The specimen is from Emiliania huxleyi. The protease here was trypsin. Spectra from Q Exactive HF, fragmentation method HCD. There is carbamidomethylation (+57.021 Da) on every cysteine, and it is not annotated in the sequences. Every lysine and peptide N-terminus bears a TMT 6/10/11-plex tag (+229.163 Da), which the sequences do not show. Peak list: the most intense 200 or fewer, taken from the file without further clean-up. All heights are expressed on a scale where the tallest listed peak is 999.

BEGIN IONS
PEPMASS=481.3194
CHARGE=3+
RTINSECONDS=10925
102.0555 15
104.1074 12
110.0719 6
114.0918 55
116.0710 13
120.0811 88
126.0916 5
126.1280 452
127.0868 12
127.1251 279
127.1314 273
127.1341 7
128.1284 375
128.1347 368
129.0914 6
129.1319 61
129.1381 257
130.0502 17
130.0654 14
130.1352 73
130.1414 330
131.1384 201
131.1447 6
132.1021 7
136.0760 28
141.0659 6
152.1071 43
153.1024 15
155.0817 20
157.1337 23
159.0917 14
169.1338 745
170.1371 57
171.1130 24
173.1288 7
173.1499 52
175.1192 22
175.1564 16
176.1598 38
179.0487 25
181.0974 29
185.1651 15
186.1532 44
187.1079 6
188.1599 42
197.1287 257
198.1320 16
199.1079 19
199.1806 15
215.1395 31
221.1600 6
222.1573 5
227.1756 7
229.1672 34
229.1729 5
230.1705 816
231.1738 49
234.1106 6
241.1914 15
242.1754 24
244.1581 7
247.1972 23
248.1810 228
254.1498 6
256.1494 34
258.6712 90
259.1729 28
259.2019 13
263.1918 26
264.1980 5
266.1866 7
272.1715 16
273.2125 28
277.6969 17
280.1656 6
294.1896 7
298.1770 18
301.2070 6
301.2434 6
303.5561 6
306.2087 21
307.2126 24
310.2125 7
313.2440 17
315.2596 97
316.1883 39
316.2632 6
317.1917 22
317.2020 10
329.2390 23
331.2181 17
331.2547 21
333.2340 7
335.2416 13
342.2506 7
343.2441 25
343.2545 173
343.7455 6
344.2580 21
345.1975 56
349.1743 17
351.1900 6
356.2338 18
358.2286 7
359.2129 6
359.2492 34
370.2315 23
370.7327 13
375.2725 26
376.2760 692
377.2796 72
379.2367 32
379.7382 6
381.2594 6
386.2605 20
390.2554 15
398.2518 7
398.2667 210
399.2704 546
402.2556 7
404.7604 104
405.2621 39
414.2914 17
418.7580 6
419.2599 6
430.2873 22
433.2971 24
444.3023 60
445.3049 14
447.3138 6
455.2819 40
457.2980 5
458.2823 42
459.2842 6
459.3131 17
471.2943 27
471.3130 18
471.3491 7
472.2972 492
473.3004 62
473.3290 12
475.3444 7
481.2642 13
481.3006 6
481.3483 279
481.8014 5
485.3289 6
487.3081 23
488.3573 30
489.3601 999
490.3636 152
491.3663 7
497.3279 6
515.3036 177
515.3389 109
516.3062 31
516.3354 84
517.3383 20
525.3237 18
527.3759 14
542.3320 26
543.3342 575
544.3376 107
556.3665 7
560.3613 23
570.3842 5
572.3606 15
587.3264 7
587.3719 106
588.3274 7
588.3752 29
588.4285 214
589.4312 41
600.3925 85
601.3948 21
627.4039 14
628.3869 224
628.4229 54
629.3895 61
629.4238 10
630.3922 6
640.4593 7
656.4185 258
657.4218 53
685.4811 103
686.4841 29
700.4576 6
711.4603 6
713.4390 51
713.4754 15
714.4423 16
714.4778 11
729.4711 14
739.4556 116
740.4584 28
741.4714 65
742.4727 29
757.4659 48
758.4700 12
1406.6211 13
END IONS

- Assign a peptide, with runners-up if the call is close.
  {"LEALTPVLK": "secure, 99%"}

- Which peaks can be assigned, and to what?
  102.0555 -> imm. E; 126.1280 -> tag reporter; 127.1251 -> tag reporter; 127.1314 -> tag reporter; 127.1341 -> tag reporter; 128.1284 -> tag reporter; 128.1347 -> tag reporter; 129.1319 -> tag reporter; 129.1381 -> tag reporter; 130.1352 -> tag reporter; 130.1414 -> tag reporter; 131.1384 -> tag reporter; 131.1447 -> tag reporter; 169.1338 -> internal-PV-28; 170.1371 -> internal-PV-28 13C; 171.1130 -> internal-TP-28; 181.0974 -> internal-TP-18; 197.1287 -> internal-PV; 198.1320 -> internal-PV 13C; 199.1079 -> internal-TP; 215.1395 -> internal-LT; 230.1705 -> intact tag; 231.1738 -> intact tag 13C; 280.1656 -> internal-TPV-18; 298.1770 -> internal-TPV; 310.2125 -> internal-PVL; 315.2596 -> a1; 316.2632 -> a1 13C; 343.2441 -> y4^2+; 343.2545 -> b1; 343.7455 -> y4^2+ 13C; 344.2580 -> b1 13C; 359.2492 -> y1-17; 376.2760 -> y1; 377.2796 -> y1 13C; 444.3023 -> a2; 445.3049 -> a2 13C; 471.3491 -> y2-18; 472.2972 -> b2; 473.3004 -> b2 13C; 489.3601 -> y2; 490.3636 -> y2 13C; 491.3663 -> y2 13C2; 515.3389 -> a3; 525.3237 -> b3-18; 543.3342 -> b3; 544.3376 -> b3 13C; 588.4285 -> y3; 589.4312 -> y3 13C; 628.4229 -> a4; 629.4238 -> a4 13C; 656.4185 -> b4; 657.4218 -> b4 13C; 685.4811 -> y4; 686.4841 -> y4 13C; 729.4711 -> a5; 739.4556 -> b5-18; 740.4584 -> b5-18 13C; 757.4659 -> b5; 758.4700 -> b5 13C

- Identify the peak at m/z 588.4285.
  The m/z 588.4285 peak is y3, meaning the last 3 residues (VLK), charge 1+.